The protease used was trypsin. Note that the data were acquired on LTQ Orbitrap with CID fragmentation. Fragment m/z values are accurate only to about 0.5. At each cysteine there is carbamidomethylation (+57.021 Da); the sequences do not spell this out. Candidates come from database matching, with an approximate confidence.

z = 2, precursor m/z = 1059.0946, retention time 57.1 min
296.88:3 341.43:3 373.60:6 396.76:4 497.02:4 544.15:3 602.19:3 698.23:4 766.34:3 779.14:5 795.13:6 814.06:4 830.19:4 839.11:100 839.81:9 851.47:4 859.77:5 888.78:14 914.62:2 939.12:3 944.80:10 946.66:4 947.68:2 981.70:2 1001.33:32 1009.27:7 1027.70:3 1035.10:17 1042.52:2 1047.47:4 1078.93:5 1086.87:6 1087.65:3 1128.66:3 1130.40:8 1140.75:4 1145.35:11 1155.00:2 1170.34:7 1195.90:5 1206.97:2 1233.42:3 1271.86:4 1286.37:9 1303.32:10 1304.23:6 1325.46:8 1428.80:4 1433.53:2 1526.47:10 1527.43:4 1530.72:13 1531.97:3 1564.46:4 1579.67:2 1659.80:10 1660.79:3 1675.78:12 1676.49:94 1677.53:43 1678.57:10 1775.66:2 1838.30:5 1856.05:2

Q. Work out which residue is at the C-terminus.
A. K, that is, lysine.

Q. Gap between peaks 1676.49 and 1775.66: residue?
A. Gap 99.17: valine (V), residue mass 99.07.

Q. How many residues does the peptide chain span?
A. Length: 19 residues.

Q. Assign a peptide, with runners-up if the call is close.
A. DLLVPYLASVVEKVSLEDK 99%

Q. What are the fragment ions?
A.
y10	1145.35
y12 +AS	1303.32
y14 +YL	1579.67
y15 +P	1676.49
y15++	839.11
y16 +V	1775.66
y16++	888.78
y17++ +L	944.80
y18++ +L	1001.33
b7	814.06
b11	1170.34
b14 +EKV	1526.47
y12-NH3	1286.37
y12 M+1	1304.23
b14 M+1	1527.43
y15 M+1	1677.53